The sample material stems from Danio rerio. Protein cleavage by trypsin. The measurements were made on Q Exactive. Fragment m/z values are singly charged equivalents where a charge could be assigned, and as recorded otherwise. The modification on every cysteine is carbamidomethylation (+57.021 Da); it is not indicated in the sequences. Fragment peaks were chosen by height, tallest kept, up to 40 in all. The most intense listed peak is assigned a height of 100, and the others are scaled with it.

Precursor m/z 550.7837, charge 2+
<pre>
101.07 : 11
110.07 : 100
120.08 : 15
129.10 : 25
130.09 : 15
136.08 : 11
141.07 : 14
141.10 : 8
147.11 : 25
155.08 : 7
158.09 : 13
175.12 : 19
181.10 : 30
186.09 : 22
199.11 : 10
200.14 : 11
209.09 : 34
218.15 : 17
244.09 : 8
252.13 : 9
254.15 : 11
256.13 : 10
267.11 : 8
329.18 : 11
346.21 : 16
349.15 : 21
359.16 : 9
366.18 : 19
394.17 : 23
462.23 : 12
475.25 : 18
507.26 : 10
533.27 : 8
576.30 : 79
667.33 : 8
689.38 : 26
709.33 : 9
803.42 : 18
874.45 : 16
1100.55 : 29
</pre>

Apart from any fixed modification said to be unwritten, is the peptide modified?
No reportable modification.

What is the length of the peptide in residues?
The peptide has 10 residues.

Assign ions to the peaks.
y1 (147.11), y2 (218.15), y3 (346.21), y4 (475.25), y5 (576.30), y6 (689.38), y7 (803.42), y8 (874.45), y1-H2O (129.10), y1-NH3 (130.09), y2-H2O (200.14), y3-NH3 (329.18), b2-H2O (209.09), b4-H2O (394.17), b5-H2O (507.26), a2 (199.11), parent (1100.55), internal AN-CO (158.09), internal AN (186.09), internal TEQ (359.16), imm. Q (101.07)

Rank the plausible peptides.
EPANITEQAK, probability 99%

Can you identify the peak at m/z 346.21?
At m/z 346.21 the ion is y3, which denotes the last 3 residues (QAK), charge 1+.